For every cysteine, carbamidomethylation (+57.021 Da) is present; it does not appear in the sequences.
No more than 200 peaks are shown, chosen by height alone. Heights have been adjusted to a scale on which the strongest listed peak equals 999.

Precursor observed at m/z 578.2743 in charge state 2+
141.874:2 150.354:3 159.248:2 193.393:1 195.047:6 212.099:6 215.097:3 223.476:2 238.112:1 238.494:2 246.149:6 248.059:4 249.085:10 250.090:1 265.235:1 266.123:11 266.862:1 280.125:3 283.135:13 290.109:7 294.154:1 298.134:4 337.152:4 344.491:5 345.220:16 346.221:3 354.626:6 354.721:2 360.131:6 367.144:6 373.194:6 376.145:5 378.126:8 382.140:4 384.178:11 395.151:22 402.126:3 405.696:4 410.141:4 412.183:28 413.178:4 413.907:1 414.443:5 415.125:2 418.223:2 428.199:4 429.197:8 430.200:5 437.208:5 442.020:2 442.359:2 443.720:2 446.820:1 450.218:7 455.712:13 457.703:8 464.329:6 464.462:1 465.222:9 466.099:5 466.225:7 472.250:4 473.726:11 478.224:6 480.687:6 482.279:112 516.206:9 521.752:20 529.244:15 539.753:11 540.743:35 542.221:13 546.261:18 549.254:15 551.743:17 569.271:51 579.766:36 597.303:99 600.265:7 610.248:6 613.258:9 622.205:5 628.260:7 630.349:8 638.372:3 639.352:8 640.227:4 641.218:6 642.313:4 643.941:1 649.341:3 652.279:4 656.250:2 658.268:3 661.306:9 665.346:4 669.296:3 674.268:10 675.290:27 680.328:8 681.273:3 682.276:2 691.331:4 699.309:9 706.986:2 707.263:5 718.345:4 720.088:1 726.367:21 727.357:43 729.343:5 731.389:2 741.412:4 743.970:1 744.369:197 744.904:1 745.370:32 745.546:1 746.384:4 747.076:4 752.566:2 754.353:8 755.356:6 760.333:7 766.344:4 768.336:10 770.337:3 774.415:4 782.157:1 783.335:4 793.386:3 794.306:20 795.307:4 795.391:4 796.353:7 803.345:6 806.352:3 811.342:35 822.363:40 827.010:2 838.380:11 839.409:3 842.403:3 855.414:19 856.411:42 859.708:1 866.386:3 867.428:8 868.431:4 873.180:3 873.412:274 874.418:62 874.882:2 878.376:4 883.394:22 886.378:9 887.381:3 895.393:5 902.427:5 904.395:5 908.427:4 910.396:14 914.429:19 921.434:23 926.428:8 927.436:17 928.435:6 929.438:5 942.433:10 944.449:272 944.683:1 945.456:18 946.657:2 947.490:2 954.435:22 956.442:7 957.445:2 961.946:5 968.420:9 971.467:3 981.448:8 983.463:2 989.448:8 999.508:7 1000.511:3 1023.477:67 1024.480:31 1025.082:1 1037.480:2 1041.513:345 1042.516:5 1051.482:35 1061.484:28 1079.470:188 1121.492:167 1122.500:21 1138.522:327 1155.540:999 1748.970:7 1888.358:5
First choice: NPAEFDHVAR (almost certain, 99%)
Monoisotopic mass: 1154.5469 Da
Error: -11.1 ppm
Cleavages seen: 9 of 9
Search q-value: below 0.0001
Protein: Ubiquitin-conjugating enzyme E2 1 (PDIGIT_LOCUS6433, A0A9W4XLY6)
Location: 211-220
Protein's organism: Periconia digitata
Neutral mass: 1154.534 Da
Order taken from the database: none
Assigned peaks:
parent: 1155.540
y9: 1041.513
y7: 873.412
y8: 944.449
y6: 744.369
y4: 482.279
y5: 597.303
y9-H2O: 1023.477
y7 iso1: 874.418
parent-H2O++: 569.271
y6-NH3: 727.357
b7: 811.342
y6 iso1: 745.370
y9-H2O iso1: 1024.480
b4: 412.183
b4-NH3: 395.151
y6-H2O: 726.367
b7-NH3: 794.306
y7-H2O: 855.414
y8 iso1: 945.456
y8-NH3: 927.436
y3: 345.220
b8: 910.396
b5-NH3: 542.221
b3: 283.135
b6: 674.268
b9: 981.448
y8-H2O: 926.428
b2: 212.099
y2: 246.149
y8-NH3 iso1: 928.435
y9 iso1: 1042.516
y7++: 437.208
y8-NH3 iso2: 929.438
y7-H2O++: 428.199
b7-NH3 iso1: 795.307
a7: 783.335
int(PAE): 298.134
y3 iso1: 346.221
int(PAE-H2O): 280.125
b6-H2O: 656.250

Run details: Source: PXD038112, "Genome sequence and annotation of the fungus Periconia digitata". Taxon: Periconia digitata. Experimental condition: strain: Y3 (CNCM I-4278); material: mycelium. The digestion used trypsin. Instrument | timsTOF Pro.